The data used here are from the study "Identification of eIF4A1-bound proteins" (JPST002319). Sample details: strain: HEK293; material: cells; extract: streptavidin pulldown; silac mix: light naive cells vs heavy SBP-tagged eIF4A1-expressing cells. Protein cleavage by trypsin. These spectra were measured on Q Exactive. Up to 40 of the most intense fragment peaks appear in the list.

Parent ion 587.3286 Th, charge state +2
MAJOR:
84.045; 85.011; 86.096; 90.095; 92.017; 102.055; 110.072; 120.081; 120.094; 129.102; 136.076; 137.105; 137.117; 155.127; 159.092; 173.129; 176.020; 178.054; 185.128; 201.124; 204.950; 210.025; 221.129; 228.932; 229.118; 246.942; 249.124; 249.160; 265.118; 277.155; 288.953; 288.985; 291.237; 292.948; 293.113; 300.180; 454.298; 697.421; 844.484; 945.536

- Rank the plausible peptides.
  1. VETFSGVYK[Label:13C(6)15N(2)]K[Label:13C(6)15N(2)] | very strong, 99%

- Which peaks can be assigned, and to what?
  155.127,y1 +K[Label:13C(6)15N(2)]
291.237,y2 +K[Label:13C(6)15N(2)]
454.298,y3 +Y
697.421,y6 +SGV
844.484,y7 +F
945.536,y8 +T
229.118,b2 +VE
137.117,y1-18
201.124,a2
84.045,imm. E-18
102.055,imm. E
120.081,imm. F
136.076,imm. Y

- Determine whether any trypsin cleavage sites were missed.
  None were missed.

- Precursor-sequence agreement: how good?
  From the calculated m/z, 587.3279, an error of +1.2 ppm follows.

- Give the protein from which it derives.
  Small ribosomal subunit protein eS7 (RPS7, P62081), residues 170 to 179.

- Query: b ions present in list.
  b2.